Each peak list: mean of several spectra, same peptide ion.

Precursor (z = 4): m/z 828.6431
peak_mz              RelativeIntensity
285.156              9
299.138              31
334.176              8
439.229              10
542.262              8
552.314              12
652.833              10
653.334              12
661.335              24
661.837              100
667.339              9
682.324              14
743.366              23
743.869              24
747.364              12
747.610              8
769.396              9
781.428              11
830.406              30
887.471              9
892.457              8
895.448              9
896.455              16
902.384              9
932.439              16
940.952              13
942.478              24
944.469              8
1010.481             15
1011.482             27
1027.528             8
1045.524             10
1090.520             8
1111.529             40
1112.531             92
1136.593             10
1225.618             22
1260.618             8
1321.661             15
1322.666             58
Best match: YYPNHEAVDFYGHYKEDIKLFAEMGFK
ID confidence: 60%
Not ruled out: -
Peak identities:
y6: 682.324
y8 +LF: 942.478
y3-NH3: 334.176
y13-H2O++: 769.396
b18-H2O++: 1112.531
a2: 299.138

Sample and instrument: Source organism: Escherichia coli. Precursors were fragmented using HCD.